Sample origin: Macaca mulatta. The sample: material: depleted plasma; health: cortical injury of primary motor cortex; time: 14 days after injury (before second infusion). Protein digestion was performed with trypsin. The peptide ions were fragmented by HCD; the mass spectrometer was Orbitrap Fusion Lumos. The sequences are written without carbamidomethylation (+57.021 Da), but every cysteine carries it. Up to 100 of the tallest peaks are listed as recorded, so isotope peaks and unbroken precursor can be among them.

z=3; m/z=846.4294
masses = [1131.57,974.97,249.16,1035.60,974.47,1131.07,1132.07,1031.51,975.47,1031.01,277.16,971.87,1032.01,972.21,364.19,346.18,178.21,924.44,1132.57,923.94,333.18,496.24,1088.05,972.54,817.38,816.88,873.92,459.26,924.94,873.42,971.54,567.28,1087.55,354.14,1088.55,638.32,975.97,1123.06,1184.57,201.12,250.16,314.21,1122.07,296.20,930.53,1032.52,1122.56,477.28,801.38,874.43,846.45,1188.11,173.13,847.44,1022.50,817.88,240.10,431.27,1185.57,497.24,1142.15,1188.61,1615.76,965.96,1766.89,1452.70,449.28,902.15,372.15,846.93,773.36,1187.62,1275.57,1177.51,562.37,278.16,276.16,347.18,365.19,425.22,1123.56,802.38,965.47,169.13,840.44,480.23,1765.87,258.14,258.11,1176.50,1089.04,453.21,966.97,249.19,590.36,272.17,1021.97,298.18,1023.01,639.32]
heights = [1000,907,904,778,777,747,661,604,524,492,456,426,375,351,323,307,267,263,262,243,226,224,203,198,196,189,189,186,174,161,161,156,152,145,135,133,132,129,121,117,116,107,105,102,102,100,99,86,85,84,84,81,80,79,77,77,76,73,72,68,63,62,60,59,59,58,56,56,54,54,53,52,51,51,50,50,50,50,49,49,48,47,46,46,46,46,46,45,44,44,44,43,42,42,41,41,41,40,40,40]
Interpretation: YLSLLTTLSNRVCSQYAAYGEK
Match probability: 99%
PTMs: only the fixed ones
Formula: C112H177N29O36S
Calculated monoisotopic mass: 2536.2632 Da
Error: +1.3 ppm
Intensity explained: 77%
Bond coverage: 17 of 21
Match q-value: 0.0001
Measured neutral mass: 2536.266 Da
Order not fixed by the main ion series: N10-R11, C13-Q15, E21-K22
Fragment assignments:
276.16: y2
333.18: y3
496.24: y4
567.28: y5
638.32: y6
801.38: y7
1176.50: y10
1275.57: y11
773.36: y13++
816.88: y14++
873.42: y15++
923.94: y16++
974.47: y17++
1031.01: y18++
1087.55: y19++
1131.07: y20++
1187.62: y21++
277.16: b2
364.19: b3
477.28: b4
590.36: b5
258.14: y2-H2O
965.96: y17-NH3++
1022.50: y18-NH3++
1122.07: y20-H2O++
346.18: b3-H2O
459.26: b4-H2O
249.16: a2
449.28: a4
173.13: internal LS-CO
201.12: internal LS
296.20: internal LSL-H2O
314.21: internal LSL
250.16: a2 isotope
278.16: b2 isotope
347.18: b3-H2O isotope
365.19: b3 isotope
497.24: y4 isotope
639.32: y6 isotope
802.38: y7 isotope
817.38: y14++ isotope
817.88: y14++ 2nd isotope
873.92: y15++ isotope
874.43: y15++ 2nd isotope
924.44: y16++ isotope
924.94: y16++ 2nd isotope
974.97: y17++ isotope
975.47: y17++ 2nd isotope
975.97: y17++ 3rd isotope
1023.01: y18-NH3++ isotope
1031.51: y18++ isotope
1032.01: y18++ 2nd isotope
1032.52: y18++ 3rd isotope
1088.05: y19++ isotope
1088.55: y19++ 2nd isotope
1089.04: y19++ 3rd isotope
1122.56: y20-H2O++ isotope
1123.06: y20-H2O++ 2nd isotope
1123.56: y20-H2O++ 3rd isotope
1131.57: y20++ isotope
1132.07: y20++ 2nd isotope
1132.57: y20++ 3rd isotope
1177.51: y10 isotope